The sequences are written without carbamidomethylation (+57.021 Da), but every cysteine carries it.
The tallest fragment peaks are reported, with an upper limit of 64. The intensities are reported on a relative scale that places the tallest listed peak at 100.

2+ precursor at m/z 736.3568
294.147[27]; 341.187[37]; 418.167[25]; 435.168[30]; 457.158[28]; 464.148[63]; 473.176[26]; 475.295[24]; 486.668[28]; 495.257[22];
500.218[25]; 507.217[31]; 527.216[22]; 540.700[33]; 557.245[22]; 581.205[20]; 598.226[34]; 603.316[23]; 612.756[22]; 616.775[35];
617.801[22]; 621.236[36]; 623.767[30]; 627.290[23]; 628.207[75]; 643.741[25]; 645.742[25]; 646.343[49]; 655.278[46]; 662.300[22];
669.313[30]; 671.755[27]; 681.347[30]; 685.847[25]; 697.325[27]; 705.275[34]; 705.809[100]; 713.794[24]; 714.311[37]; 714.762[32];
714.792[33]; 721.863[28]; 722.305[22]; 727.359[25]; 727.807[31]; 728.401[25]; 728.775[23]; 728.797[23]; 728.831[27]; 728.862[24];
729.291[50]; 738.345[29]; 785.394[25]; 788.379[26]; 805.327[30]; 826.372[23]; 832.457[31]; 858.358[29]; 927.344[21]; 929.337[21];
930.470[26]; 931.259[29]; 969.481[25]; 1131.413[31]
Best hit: THTYHSVGDSVLR (confidence 0.85)
Modifications: none
Molecular formula: C63H98N20O21
Theoretical neutral mass: 1470.7215 Da
Error: -15.3 ppm
Intensity explained: 9%
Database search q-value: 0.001
Ion assignments: y6+ = 646.343, y12++ = 685.847, prec-H2O++ = 727.359, y7-NH3+ = 728.401, b7+ = 826.372, y8+ = 832.457

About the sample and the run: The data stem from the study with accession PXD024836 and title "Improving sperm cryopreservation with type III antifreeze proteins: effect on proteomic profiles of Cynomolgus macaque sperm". Conditions of this sample: organism: Macaca fascicularis; material: sperm. The digestion used trypsin. Recorded on timsTOF Pro.